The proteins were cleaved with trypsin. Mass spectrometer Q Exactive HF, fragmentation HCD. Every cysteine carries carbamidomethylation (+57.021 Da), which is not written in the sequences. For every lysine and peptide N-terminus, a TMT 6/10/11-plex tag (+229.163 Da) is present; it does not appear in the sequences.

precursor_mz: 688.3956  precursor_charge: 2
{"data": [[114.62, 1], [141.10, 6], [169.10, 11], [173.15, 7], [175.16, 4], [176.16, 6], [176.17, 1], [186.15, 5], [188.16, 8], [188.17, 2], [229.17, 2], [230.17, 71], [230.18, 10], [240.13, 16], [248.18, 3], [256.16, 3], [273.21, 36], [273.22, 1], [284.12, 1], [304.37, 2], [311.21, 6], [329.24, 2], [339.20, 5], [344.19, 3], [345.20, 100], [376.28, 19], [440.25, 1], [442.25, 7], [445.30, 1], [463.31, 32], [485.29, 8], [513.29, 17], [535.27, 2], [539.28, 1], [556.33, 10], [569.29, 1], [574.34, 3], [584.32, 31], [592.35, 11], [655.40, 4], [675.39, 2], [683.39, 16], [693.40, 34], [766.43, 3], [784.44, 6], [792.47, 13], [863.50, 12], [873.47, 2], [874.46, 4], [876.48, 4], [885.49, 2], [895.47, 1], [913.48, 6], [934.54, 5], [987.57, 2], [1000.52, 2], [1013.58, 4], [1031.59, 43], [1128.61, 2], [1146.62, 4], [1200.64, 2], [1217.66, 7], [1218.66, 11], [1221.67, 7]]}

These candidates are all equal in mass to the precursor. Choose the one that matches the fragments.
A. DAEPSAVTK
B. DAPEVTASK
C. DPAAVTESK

Which one? C, DPAAVTESK. Matched b and y ions: 4 for A, 8 for B and 16 for C.

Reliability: 0.99
What each peak is: 376.28 [y1], 463.31 [y2], 592.35 [y3], 693.40 [y4], 792.47 [y5], 863.50 [y6], 934.54 [y7], 1031.59 [y8], 345.20 [b1], 442.25 [b2], 513.29 [b3], 584.32 [b4], 683.39 [b5], 784.44 [b6], 913.48 [b7], 1000.52 [b8], 445.30 [y2-H2O], 574.34 [y3-H2O], 675.39 [y4-H2O], 1013.58 [y8-H2O], 766.43 [b6-H2O], 895.47 [b7-H2O], 485.29 [a3], 556.33 [a4], 655.40 [a5], 885.49 [a7], 141.10 [PA-CO internal], 169.10 [PA internal], 240.13 [PAA internal], 339.20 [PAAV internal], 440.25 [PAAVT internal], 569.29 [PAAVTE internal], 230.17 [cleaved tag]